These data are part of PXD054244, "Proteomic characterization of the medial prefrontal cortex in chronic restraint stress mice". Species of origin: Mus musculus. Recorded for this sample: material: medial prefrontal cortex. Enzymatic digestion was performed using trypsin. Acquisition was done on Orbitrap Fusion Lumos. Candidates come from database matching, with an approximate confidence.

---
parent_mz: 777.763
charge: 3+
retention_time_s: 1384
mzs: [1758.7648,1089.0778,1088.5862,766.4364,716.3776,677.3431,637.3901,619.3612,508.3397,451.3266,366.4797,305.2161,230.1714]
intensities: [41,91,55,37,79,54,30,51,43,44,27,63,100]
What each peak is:
305.22  intact tag
451.33  y1
508.34  y2
619.36  b5^2
637.39  y3
677.34  b3
766.44  y4
Rank 1: (tmtpro)-NEEQK(tmtpro)AEQEEGK(tmtpro)
Reliability: 0.99
Formula: C80[13C]21H166N20[15N]6O35
Calculated monoisotopic mass: 2330.2536 Da
Explained intensity: 45%
Bonds covered: 6 of 11
Protein match: Pinin (Pnn, O35691)
Neutral mass: 2330.267 Da
Residues the ladder does not order: N1-E3, Q4-K5, A6-Q8